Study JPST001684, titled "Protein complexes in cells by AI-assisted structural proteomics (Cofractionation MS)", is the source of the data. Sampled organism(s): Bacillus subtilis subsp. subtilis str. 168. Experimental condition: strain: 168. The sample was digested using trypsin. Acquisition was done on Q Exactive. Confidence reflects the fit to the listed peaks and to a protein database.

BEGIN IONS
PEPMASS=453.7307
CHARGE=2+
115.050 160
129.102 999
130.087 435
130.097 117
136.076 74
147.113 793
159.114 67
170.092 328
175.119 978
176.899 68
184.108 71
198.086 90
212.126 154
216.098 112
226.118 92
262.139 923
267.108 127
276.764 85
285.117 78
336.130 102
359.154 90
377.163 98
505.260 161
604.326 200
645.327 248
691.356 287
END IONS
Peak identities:
b2	115.050
y1-H2O	129.102
y1-NH3	130.087
y1	147.113
b3-H2O	198.086
b3	216.098
y2	262.139
b4-H2O	285.117
y3-H2O	359.154
y3	377.163
y4	505.260
y5	604.326
b7	645.327
y6	691.356
Proposed sequence: GGTSVKDDK, probability 99%
Chemical formula: C36H63N11O16
Calculated mass: 905.4454 Da
Precursor error: +1.6 ppm
Explained intensity: 67%
Bonds covered: 7 of 8
From protein: Aspartokinase 1 (dapG, Q04795)
Protein positions: 9-17